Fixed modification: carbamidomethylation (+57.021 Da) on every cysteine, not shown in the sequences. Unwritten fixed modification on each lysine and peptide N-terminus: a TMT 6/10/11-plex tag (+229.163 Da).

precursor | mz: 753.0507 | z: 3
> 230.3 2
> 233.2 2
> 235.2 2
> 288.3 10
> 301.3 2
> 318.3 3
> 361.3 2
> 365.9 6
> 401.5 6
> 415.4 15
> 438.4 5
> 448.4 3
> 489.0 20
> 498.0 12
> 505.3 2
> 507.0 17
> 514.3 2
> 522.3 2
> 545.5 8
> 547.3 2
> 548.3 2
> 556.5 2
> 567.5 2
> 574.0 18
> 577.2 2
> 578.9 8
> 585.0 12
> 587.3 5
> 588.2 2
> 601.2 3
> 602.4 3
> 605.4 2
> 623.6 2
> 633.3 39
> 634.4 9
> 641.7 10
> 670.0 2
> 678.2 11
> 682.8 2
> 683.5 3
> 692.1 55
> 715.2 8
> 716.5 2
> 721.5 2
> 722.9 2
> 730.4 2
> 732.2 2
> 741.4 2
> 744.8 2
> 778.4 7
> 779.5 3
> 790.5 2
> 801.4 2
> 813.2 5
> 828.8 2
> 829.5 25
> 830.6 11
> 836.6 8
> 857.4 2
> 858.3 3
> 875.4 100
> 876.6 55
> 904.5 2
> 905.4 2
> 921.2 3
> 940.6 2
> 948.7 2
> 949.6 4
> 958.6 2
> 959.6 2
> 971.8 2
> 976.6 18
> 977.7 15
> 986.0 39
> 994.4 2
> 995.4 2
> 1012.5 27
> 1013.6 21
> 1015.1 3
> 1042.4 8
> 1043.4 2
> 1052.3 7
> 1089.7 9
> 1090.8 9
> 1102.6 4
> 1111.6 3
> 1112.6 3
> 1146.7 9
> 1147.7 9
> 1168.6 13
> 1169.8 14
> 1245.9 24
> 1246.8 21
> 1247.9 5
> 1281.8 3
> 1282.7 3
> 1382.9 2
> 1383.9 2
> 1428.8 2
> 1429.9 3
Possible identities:
1) MSGQPVFIGVHPSNCELR [0.99]
Molecular formula: C95[13C]4H158N27[15N]O28S2
Theoretical neutral mass: 2256.1346 Da
Cleavages seen: 15 of 17
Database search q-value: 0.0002
From protein: 60S ribosomal protein L26 (PAPYR_5288, A0ABQ8UN77)
Location: 91-108
Protein's organism: Paratrimastix pyriformis
Order taken from the database: S13-C15
Annotation:
288.3 → y2
778.4 → y6
875.4 → y7
438.4 → y7++
1012.5 → y8
507.0 → y8++
1111.6 → y9
1168.6 → y10
585.0 → y10++
1281.8 → y11
641.7 → y11++
1428.8 → y12
715.2 → y12++
813.2 → y14++
361.3 → b1
448.4 → b2
505.3 → b3
730.4 → b5
829.5 → b6
415.4 → b6++
976.6 → b7
489.0 → b7++
1089.7 → b8
545.5 → b8++
1146.7 → b9
574.0 → b9++
1245.9 → b10
623.6 → b10++
1382.9 → b11
692.1 → b11++
921.2 → b15++
1042.4 → b17++
547.3 → y9-H2O++
605.4 → a4
633.3 → b4 or y17+++
779.5 → y6 M+1
830.6 → b6 M+1
876.6 → y7 M+1
1013.6 → y8 M+1
1112.6 → y9 M+1
1246.8 → b10 M+1
1282.7 → y11 M+1
1383.9 → b11 M+1

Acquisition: The biological material was derived from Paratrimastix pyriformis. Conditions of this sample: material: cells; tmt channels: differential centrifugation subcellular fractions (LOPIT). The protein sample was treated with trypsin for digestion. Data were collected with CID fragmentation on Orbitrap Fusion. MS2 resolution: low (0.5 m/z tolerance).